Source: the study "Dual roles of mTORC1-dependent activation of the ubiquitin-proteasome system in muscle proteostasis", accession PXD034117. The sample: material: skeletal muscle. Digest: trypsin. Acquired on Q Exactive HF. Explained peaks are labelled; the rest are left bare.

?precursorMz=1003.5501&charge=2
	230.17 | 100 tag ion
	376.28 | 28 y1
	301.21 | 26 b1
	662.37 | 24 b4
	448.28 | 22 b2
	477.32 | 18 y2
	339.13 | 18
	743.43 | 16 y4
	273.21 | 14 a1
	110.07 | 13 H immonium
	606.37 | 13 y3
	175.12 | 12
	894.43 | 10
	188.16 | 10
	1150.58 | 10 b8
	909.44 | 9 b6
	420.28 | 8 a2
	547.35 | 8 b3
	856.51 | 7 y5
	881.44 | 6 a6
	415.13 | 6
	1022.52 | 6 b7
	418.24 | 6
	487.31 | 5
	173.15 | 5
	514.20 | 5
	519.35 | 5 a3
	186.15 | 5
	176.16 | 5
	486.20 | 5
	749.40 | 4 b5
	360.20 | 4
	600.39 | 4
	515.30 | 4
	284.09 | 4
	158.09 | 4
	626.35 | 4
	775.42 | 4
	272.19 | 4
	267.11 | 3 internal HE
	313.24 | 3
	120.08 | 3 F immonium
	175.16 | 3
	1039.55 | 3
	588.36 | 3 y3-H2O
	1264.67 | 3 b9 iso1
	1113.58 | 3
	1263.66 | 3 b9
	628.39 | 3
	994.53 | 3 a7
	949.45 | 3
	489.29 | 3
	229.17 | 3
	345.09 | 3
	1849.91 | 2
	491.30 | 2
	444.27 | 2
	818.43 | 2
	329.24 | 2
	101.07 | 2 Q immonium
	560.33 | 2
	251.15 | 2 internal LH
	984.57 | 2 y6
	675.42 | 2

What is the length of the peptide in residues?
13 amino acid residues.

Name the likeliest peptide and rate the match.
[TMT6plex]-AFVDSC[Carbamidomethyl]LQLHETK[TMT6plex]
Posterior probability: 0.99